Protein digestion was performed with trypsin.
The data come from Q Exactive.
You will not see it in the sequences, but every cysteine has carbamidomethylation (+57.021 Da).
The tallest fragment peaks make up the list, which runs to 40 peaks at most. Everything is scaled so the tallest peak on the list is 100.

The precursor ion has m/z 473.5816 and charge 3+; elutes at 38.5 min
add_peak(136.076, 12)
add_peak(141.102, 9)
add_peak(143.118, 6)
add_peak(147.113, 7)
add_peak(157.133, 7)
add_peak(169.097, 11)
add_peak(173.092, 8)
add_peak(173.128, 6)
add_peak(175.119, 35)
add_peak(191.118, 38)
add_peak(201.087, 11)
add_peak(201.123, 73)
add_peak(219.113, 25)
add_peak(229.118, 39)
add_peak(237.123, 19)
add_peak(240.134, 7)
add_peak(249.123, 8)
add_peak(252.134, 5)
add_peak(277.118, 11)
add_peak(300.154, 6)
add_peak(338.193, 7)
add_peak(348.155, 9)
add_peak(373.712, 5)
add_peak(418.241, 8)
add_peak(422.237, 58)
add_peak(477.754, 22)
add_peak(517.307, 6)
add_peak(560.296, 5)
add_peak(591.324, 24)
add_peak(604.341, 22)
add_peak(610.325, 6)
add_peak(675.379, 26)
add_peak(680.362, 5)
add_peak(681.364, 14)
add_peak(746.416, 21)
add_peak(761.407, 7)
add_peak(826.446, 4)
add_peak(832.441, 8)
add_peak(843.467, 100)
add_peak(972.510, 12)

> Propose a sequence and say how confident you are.
#1 VEAFEPAASVKDR - secure, 99%

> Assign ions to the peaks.
ion	m/z
y1	175.12
y3	418.24
y4	517.31
y5	604.34
y6	675.38
y6++	338.19
y7	746.42
y7++	373.71
y8	843.47
y8++	422.24
y9	972.51
y10++	560.30
b2	229.12
b3	300.15
y8-NH3	826.45
y9-H2O++	477.75
a2	201.12
internal PA-CO	141.10
internal PA	169.10
internal EA-CO	173.09
internal AF-CO	191.12
internal EA	201.09
internal AF	219.11
internal PAA	240.13
internal FE-CO	249.12
internal FE	277.12
internal EAF	348.16